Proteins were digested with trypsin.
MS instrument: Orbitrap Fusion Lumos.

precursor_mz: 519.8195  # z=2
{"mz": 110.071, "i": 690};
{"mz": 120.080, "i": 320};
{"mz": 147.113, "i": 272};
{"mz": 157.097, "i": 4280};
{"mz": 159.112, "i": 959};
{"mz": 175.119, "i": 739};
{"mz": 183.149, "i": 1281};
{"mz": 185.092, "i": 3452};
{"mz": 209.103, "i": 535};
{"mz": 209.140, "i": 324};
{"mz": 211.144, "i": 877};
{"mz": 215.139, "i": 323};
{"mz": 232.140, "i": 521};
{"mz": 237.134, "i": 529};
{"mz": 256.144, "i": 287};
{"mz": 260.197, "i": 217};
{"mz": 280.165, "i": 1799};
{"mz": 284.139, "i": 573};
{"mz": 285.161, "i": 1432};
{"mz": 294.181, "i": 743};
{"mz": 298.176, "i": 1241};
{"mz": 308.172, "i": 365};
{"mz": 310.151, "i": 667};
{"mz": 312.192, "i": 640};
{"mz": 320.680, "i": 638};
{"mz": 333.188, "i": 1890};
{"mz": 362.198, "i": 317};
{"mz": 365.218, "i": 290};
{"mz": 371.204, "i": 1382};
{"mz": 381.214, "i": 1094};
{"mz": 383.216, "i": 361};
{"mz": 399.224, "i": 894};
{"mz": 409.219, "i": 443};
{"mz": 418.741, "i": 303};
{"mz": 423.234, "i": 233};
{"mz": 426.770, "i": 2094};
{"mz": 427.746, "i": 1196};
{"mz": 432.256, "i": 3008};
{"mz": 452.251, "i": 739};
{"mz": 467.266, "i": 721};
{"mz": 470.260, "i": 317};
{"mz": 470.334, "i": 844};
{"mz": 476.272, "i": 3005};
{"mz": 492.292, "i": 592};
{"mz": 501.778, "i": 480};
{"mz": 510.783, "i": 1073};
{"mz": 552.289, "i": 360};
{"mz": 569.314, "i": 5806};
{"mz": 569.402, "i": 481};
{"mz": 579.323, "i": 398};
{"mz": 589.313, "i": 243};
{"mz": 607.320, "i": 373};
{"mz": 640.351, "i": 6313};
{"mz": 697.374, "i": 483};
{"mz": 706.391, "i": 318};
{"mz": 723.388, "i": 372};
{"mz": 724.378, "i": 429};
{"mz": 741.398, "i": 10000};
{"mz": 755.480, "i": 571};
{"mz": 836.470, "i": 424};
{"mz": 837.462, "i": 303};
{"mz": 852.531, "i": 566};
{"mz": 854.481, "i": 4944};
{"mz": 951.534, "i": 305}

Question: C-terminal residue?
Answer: It is lysine (K).

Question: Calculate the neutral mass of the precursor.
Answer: The neutral mass is 1037.624 Da, from (m/z − 1.00728) × 2.

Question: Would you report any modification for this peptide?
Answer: Nope.

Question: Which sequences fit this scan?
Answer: SVPWVPILK
Confidence in the match: 0.99
Alternatives: none found

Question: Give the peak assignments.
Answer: y(1) = 147.11; a(2) = 159.11; y(2) = 260.20; y(7)++ = 426.77; y(4) = 470.33; y(5) = 569.40; y(6) = 755.48; y(7) = 852.53

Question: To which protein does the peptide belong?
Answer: Sialin (SLC17A5, Q9NRA2), residues 279 to 287.

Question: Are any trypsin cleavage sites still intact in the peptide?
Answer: Missed sites: 0.

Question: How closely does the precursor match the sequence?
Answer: The deviation from the calculated m/z of 519.8210 is -2.8 ppm.

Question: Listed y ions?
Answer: y1, y2, y4, y5, y6 and y7.